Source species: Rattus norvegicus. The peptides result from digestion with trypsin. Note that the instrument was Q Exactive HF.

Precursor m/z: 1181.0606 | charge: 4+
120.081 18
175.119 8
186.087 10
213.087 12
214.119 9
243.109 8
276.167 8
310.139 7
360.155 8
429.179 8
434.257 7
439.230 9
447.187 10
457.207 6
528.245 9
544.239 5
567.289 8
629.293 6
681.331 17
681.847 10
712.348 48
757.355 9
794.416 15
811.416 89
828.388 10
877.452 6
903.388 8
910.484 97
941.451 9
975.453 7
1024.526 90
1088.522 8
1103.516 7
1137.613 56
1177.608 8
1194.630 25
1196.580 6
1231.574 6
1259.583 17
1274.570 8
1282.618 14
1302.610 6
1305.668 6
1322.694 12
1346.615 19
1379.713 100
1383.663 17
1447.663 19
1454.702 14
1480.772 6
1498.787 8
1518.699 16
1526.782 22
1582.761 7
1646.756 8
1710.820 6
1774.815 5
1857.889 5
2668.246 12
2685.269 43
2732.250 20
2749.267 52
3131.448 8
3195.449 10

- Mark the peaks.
  175.119 = y1 +R; 276.167 = y2 +T; 439.230 = y3 +Y; 567.289 = y4 +Q; 681.331 = y5 +N; 794.416 = y6 +L; 941.451 = y7 +M(+15.99); 1088.522 = y8 +F; 1259.583 = y10 +GN; 1346.615 = y11 +S; 1447.663 = y12 +T; 1518.699 = y13 +A; 1646.756 = y14 +Q; 1774.815 = y15 +Q; 2749.267 = y24; 3195.449 = y28; 434.257 = b1 +(+304.21)-E; 712.348 = b3 +YD; 811.416 = b4 +V; 910.484 = b5 +V; 1024.526 = b6 +N; 1137.613 = b7 +L; 1194.630 = b8 +G; 1322.694 = b9 +Q; 1379.713 = b10 +G; 1526.782 = b11 +F; 877.452 = y7-64; 1282.618 = y11-64; 1383.663 = y12-64; 1454.702 = y13-64; 1582.761 = y14-64; 1710.820 = y15-64; 1857.889 = y16-64; 2685.269 = y24-64; 2732.250 = y24-17; 3131.448 = y28-64; 1177.608 = b8-17; 1305.668 = b9-17; 1498.787 = a11; 186.087 = GQ internal; 213.087 = PD internal; 214.119 = VN internal; 243.109 = NQ internal; 310.139 = PPD internal; 360.155 = FPD internal; 447.187 = PDFS internal; 457.207 = PPDF internal; 528.245 = PPDFA internal; 544.239 = PDFSP internal; 629.293 = PPDFAT internal; 120.081 = imm(F)

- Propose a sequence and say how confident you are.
  (+304.21)-EYDVVNLGQGFPDFSPPDFATQAFQQATSGNFM(+15.99)LNQYTR 99%